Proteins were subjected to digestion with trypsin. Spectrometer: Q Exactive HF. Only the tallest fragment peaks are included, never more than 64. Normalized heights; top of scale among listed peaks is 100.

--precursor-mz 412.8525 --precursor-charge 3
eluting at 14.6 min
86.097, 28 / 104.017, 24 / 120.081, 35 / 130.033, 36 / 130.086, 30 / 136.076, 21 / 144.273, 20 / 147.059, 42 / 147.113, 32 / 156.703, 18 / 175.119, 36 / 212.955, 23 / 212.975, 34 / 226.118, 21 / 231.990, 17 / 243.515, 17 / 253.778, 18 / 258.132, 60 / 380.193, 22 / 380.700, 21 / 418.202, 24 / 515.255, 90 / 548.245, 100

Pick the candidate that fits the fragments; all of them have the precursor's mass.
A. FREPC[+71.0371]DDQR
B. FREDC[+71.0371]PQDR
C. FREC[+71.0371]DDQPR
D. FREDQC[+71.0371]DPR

Result: B, FREDC[+71.0371]PQDR. How many b and y ions does each candidate match? 2 for A, 5 for B, 3 for C and 2 for D.

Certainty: near certain
Peaks accounted for: 548.245 -> b4; 515.255 -> y4; 258.132 -> y4++; 175.119 -> y1; 120.081 -> immonium F; 418.202 -> y3; 226.118 -> internal PQ